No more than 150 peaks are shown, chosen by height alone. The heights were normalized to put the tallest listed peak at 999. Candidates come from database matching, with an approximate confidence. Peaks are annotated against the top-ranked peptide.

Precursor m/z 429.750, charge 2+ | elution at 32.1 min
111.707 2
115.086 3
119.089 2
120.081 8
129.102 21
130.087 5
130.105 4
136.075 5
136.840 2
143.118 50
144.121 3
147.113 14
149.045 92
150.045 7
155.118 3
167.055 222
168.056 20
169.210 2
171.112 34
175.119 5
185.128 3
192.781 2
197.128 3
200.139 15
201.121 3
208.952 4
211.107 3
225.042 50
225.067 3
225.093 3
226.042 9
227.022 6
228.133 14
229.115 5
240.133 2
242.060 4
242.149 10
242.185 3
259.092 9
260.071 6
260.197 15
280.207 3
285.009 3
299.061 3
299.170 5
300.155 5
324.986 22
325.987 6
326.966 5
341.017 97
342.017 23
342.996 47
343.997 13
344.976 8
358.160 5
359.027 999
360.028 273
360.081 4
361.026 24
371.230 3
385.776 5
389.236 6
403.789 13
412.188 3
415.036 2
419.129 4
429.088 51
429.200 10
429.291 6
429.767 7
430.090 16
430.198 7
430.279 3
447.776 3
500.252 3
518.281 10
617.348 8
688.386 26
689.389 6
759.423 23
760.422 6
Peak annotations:
147.113 y1
260.197 y2
389.236 y3
518.281 y4
617.348 y5
688.386 y6
759.423 y7
171.112 b2
242.149 b3
129.102 y1-H2O
130.087 y1-NH3
242.185 y2-H2O
371.230 y3-H2O
143.118 a2
130.105 y1-H2O 13C
144.121 a2 13C
689.389 y6 13C
760.422 y7 13C
Putative IDs: {"VAAVEELK": 0.90}
Mods: none; Molecular formula: C38H67N9O13; Explained intensity: 10%; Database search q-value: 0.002; Precursor neutral mass: 857.485 Da; Specificity: one end was not made by the enzyme

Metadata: The peptides result from digestion with trypsin. Setup: Q Exactive, HCD.